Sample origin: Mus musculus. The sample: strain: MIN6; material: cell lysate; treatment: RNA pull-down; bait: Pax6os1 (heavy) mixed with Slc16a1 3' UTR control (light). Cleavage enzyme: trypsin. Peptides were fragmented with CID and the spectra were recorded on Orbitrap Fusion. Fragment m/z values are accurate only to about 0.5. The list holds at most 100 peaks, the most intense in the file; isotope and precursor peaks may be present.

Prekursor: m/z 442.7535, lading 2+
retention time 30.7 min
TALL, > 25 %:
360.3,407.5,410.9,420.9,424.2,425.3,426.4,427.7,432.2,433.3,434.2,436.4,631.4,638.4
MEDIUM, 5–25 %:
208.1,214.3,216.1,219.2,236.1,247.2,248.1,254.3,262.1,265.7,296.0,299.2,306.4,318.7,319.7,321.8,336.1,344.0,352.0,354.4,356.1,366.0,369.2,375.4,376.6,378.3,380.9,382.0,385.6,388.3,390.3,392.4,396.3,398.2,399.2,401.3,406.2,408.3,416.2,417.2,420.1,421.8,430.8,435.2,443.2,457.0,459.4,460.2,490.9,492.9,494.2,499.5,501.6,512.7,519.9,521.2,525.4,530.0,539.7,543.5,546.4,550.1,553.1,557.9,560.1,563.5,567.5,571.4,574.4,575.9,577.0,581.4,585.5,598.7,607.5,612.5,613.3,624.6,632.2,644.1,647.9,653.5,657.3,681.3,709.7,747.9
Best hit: M(+15.99)VLVGDVK(+8.01) [confident]
Modified residues: oxidation on M1 and a heavy SILAC label on K8
Elemental formula: C32[13C]6H69N7[15N]2O12S
Precursor mass error: -0.4 ppm
Explained intensity: 19%
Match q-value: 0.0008
Precursor neutral mass: 883.492 Da
Residues the ladder does not order: M1-V2, G5-D6, V7-K8
Peak labels:
mz,ion
219.2,a2
247.2,b2
254.3,y2
360.3,b3
426.4,y4
434.2,p-H2O 2+
459.4,b4
525.4,y5
631.4,b6
632.2,b6 iso1
638.4,y6